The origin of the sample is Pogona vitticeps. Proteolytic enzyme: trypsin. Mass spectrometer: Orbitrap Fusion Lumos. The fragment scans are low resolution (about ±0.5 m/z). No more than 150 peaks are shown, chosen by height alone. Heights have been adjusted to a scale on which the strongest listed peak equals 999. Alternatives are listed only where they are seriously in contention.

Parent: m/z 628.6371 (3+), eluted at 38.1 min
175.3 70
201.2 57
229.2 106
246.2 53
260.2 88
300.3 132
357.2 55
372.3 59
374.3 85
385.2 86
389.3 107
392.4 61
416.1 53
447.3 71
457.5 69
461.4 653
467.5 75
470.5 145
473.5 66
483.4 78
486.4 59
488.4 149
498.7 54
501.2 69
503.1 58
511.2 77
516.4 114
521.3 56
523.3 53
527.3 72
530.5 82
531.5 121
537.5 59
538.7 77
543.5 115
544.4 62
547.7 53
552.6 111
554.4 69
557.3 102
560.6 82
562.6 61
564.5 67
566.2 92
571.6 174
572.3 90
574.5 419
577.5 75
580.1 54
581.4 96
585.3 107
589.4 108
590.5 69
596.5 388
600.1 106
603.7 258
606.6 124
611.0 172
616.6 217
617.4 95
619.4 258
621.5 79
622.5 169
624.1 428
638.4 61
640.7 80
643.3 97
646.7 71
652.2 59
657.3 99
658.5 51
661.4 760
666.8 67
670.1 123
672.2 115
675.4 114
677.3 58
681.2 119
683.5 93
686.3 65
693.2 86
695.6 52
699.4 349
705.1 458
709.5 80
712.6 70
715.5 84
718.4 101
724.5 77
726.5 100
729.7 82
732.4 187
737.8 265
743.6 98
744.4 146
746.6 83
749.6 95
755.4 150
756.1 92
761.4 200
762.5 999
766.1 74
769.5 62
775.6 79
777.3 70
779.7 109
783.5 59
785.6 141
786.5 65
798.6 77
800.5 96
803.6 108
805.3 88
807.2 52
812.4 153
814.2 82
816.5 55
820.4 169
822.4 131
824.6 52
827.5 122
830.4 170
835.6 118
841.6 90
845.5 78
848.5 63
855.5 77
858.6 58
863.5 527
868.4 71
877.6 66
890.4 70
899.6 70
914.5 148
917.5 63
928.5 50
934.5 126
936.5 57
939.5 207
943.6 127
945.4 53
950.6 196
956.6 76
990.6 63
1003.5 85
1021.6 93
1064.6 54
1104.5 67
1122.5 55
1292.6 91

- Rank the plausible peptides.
  MKEVMSNNSTTSISQAR
Match confidence: 0.99

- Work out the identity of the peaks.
  y7+ (762.5); y6+ (661.4); y4+ (461.4); y8+ (863.5); y5+ (574.5); b5+ (619.4); y9+ (950.6); b7+ (820.4); b4+ (488.4); y7-H2O+ (744.4); b8+ (934.5); b3+ (389.3); y2-NH3+ (229.2); y5-NH3+ (557.3); b9+ (1021.6); b12-H2O+ (1292.6); b2+ (260.2); b9-H2O+ (1003.5); y3+ (374.3); y8-H2O+ (845.5); b16++ (855.5); y1+ (175.3); b10-H2O+ (1104.5); y3-NH3+ (357.2); b10+ (1122.5); y10+ (1064.6); y2+ (246.2)

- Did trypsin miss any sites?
  1 (after K2).

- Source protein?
  Guanine nucleotide-binding protein subunit gamma (GNG4, A0A6J0T275), residues 1 to 17.